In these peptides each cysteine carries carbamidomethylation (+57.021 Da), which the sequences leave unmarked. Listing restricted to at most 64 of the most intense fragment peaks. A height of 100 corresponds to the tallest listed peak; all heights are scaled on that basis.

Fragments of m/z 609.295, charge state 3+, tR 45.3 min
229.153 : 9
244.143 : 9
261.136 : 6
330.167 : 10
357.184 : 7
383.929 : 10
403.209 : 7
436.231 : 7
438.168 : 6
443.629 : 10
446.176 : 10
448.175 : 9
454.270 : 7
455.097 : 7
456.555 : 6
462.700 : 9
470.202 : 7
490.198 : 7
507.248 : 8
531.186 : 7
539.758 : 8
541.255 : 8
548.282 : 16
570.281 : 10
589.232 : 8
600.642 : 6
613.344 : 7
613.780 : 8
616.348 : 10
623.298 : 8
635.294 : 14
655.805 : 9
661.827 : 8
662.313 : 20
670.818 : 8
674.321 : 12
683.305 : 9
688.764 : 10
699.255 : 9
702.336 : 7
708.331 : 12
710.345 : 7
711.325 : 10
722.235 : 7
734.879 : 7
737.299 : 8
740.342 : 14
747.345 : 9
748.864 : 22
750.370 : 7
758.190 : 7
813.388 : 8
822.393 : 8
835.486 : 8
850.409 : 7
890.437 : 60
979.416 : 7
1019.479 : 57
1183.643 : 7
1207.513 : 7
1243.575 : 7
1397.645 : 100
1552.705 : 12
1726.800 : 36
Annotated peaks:
m/z 1397.645: y12
m/z 890.437: y7
m/z 1019.479: y8
m/z 1726.800: y15
m/z 748.864: y13^2
m/z 662.313: y11-NH3^2
m/z 548.282: y4
m/z 740.342: y13-NH3^2
m/z 330.167: b3
m/z 613.780: y10-NH3^2
m/z 813.388: y14^2
m/z 670.818: y11^2
m/z 1243.575: y10
Peptide candidates:
  VTEVGPSHEINDELMR | 0.99
Formula: C76H124N22O28S | Theoretical neutral mass: 1824.8676 Da | Matched intensity: 46% | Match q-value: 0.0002 | Order taken from the database: S7-H8, I10-D12, E13-R16

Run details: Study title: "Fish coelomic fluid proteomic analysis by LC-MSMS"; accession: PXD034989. Digestion of the proteins employed trypsin. Mass spectrometer: timsTOF Pro.